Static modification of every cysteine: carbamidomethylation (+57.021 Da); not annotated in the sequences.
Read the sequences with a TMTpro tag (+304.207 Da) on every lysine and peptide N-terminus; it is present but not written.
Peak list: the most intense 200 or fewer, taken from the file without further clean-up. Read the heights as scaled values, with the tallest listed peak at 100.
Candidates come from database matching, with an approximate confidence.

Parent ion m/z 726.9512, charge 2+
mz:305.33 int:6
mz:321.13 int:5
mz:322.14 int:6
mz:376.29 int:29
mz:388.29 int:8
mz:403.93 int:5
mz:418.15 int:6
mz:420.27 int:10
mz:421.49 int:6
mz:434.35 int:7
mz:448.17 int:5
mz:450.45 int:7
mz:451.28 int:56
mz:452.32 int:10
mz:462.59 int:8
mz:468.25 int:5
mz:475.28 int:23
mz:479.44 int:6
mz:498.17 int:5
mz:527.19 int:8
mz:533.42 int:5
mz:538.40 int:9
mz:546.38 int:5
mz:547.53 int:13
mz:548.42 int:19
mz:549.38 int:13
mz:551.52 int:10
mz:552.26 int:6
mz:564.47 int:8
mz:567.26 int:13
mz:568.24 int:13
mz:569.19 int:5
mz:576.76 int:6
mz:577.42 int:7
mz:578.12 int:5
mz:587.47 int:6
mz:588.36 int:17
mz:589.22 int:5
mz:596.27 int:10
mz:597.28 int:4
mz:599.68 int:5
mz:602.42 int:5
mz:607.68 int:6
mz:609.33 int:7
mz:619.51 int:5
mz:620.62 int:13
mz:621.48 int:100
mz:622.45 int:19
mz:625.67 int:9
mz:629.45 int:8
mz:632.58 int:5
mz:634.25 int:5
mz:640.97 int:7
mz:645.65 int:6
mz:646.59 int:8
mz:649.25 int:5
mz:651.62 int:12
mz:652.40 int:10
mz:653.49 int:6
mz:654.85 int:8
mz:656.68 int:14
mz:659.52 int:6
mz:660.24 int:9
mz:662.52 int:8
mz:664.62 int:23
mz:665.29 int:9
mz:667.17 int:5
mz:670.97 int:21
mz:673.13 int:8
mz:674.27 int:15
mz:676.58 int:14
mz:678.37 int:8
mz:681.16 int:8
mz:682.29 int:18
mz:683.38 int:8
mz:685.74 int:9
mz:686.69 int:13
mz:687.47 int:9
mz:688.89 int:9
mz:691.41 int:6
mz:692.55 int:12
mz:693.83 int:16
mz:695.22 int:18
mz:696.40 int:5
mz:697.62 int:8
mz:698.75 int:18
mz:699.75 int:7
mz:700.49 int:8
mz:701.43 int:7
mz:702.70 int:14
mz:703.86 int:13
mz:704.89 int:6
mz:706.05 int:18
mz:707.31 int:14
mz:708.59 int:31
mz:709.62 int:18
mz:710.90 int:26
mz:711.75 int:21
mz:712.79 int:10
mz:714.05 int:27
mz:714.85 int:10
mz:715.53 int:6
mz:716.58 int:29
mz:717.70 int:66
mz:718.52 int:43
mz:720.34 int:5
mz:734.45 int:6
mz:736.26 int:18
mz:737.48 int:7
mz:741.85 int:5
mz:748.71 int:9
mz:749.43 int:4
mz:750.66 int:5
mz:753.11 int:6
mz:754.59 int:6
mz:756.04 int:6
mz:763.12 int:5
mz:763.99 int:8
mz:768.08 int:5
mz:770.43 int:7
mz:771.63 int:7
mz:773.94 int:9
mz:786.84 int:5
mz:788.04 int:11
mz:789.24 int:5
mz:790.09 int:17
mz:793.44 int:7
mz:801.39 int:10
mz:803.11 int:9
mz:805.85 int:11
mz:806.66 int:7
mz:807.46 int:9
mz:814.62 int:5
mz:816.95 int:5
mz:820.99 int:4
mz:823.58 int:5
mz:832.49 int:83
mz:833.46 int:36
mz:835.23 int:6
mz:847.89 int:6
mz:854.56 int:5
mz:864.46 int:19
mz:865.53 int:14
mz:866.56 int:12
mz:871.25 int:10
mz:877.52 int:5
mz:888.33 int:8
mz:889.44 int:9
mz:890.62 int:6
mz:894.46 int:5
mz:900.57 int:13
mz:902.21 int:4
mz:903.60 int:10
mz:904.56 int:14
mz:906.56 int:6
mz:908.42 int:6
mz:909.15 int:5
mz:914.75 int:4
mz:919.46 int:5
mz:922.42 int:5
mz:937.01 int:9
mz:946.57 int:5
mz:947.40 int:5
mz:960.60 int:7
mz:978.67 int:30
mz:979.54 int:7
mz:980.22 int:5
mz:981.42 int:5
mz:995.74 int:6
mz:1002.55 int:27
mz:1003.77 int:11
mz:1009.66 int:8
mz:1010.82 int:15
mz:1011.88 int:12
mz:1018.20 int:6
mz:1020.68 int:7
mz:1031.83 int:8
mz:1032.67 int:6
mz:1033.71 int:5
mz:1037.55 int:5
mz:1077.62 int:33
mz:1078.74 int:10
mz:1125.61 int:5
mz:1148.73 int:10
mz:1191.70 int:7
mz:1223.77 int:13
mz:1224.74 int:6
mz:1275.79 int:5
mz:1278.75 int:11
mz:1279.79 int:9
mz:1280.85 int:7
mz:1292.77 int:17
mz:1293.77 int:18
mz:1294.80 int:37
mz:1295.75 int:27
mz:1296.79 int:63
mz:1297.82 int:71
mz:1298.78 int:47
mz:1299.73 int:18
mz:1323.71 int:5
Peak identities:
mz,ion
451.28,y1
564.47,y2
621.48,y3
865.53,y5
978.67,y6
1077.62,y7
376.29,b1
475.28,b2
588.36,b3
832.49,b5
889.44,b6
1002.55,b7
434.35,y1-NH3
546.38,y2-H2O
960.60,y6-H2O
717.70,precursor-H2O 2+
452.32,y1 iso1
589.22,b3 iso1
622.45,y3 iso1
833.46,b5 iso1
979.54,y6 iso1
1078.74,y7 iso1
Shortlist:
  AVLEDGLK - confident, 99%
Mods: only the fixed ones | Calculated monoisotopic mass: 1451.8845 Da | Bonds covered: 6 of 7 | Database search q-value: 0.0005 | Organism: Homo sapiens | Observed mass: 1451.888 Da

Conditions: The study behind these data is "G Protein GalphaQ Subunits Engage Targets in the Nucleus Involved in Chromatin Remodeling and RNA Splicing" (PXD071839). Taxon: Homo sapiens. Recorded for this sample: strain: HEK293A; material: cells; extract: streptavidin pulldown of biotinylated proteins; multiplexed conditions: Galphaq(Q209L)-TurboID, Galphaq(wild type)-TurboID, TurboID-CaaX control. Cleaved with trypsin. How were the spectra acquired? On Orbitrap Fusion, using CID. Fragment masses are of low resolution, good to about 0.5 m/z.